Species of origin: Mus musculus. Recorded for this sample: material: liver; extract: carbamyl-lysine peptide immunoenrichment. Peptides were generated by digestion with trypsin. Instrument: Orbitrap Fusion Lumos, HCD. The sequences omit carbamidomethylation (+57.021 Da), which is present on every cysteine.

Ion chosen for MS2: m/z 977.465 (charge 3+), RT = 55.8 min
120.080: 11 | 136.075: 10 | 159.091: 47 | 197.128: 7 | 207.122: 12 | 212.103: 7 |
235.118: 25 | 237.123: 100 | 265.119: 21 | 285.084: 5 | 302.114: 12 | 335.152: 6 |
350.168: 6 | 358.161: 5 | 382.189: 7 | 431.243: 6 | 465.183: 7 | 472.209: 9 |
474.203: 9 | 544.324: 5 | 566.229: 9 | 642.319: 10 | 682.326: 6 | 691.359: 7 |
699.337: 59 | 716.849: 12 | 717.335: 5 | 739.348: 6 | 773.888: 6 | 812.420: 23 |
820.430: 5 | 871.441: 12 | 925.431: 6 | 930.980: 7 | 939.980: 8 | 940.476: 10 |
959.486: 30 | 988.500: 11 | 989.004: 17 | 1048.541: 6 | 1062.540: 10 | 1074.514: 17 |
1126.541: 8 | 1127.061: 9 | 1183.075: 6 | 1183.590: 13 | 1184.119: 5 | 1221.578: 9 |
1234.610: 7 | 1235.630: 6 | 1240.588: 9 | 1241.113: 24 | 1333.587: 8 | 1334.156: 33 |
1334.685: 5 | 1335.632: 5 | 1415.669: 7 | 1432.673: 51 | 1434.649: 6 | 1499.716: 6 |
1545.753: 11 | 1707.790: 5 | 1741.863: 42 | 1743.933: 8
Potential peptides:
1. TYWDLEFPHPVLPNFDFIGGLHCR | 0.90
Molecular formula: C139H192N34O35S; Cleavages seen: 17 of 23; Protein: UDP-glucuronosyltransferase (Ugt2b34, Q8K154); Protein's organism: Mus musculus
Fragment ions: 335.152: y2+, 472.209: y3+, 642.319: y5+, 699.337: y6+, 350.168: y6++, 812.420: y7+, 959.486: y8+, 1074.514: y9+, 1221.578: y10+, 1335.632: y11+, 1432.673: y12+, 716.849: y12++, 1545.753: y13+, 1741.863: y15+, 871.441: y15++, 939.980: y16++, 988.500: y17++, 1126.541: y19++, 265.119: b2+, 566.229: b4+, 1415.669: y12-NH3+, 930.980: y16-H2O++, 237.123: a2+, 197.128: int PV, 207.122: int PH-CO, 212.103: int PN, 235.118: int PH, 302.114: int WD, 358.161: int DLE, 382.189: int FPH, 431.243: int PHPV, 544.324: int PHPVL, 120.080: imm(F), 136.075: imm(Y), 159.091: imm(W), 940.476: y16++ isotope, 989.004: y17++ isotope